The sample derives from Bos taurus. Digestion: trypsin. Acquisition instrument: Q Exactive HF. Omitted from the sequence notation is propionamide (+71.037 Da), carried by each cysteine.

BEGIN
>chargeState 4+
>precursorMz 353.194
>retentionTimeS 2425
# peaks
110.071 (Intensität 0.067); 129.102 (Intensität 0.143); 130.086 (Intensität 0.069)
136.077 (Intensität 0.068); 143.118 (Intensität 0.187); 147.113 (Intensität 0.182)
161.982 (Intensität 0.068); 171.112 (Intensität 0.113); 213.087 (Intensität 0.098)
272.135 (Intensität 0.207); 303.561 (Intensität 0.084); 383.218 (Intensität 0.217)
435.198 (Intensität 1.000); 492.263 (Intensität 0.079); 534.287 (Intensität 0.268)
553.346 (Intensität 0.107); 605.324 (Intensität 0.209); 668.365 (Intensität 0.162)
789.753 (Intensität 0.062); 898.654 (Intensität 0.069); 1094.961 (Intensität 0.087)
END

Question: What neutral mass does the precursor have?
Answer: The value is 1408.747 Da, the product of (m/z − 1.00728) and 4.

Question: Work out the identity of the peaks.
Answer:
m/z 110.071: immonium H
m/z 129.102: y1-H2O
m/z 130.086: y1-NH3
m/z 136.077: immonium Y
m/z 143.118: internal VA-CO
m/z 147.113: y1
m/z 171.112: internal VA
m/z 213.087: internal PD
m/z 272.135: b2
m/z 383.218: y7²⁺
m/z 435.198: b3
m/z 553.346: y5
m/z 668.365: y6

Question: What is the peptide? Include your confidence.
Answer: RDYPLPDVAHVK - 99%

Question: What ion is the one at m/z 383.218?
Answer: m/z 383.218: y7²⁺, the last 7 residues (PDVAHVK), charge 2+.

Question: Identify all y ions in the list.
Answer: y1, y5, y6 and y7.

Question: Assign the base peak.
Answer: m/z 435.198 is identified as b3, representing the first 3 residues (RDY), charge 1+.

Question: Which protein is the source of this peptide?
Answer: Cytochrome c oxidase subunit 4 isoform 1, mitochondrial (COX4I1, P00423), residues 42 to 53.